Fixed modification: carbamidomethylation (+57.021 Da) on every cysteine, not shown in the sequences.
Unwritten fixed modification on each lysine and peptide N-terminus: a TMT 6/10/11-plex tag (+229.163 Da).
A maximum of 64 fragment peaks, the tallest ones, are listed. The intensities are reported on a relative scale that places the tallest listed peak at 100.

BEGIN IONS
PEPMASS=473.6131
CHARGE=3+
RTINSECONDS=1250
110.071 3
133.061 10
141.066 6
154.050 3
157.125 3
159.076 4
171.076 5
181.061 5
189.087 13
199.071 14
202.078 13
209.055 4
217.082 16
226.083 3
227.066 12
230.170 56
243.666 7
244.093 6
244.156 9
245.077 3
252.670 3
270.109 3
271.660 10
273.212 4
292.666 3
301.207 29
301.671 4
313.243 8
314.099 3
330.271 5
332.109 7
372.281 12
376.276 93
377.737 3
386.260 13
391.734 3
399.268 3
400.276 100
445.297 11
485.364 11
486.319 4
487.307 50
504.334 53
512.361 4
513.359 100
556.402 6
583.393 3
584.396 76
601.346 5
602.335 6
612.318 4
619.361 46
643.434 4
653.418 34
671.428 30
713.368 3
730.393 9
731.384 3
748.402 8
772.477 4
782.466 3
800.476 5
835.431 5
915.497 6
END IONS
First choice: AVIASEDQK
How sure: secure
Formula: C56[13C]8H109N13[15N]2O20
Precursor mass error: -0.5 ppm
Bond coverage: 8 of 8
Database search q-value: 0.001
Measured neutral mass: 1417.817 Da
Fragment ions:
400.276 → b2
513.359 → b3
376.276 → y1
584.396 → b4
230.170 → tag ion
504.334 → y2
487.307 → y2-NH3
619.361 → y3
653.418 → b5-H2O
671.428 → b5
301.207 → b1
217.082 → internal SE
199.071 → internal SE-H2O
189.087 → internal SE-CO
372.281 → a2
227.066 → internal ED-H2O
485.364 → a3
244.156 → y2-NH3^2
730.393 → y4-H2O
748.402 → y4
332.109 → internal SED
244.093 → internal DQ
141.066 → internal AS-H2O
915.497 → b7
602.335 → y3-NH3
556.402 → a4
800.476 → b6
601.346 → y3-H2O
835.431 → y5
273.212 → a1
643.434 → a5
301.671 → y3-NH3^2
486.319 → y2-H2O
159.076 → internal AS
772.477 → a6
245.077 → internal ED
252.670 → y2^2
782.466 → b6-H2O
314.099 → internal SED-H2O

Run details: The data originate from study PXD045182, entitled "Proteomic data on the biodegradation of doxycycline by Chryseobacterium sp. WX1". Sample source (organism): Chryseobacterium sp. P567. Cleavage enzyme: trypsin. Acquisition details: instrument Orbitrap Exploris 480, fragmentation HCD.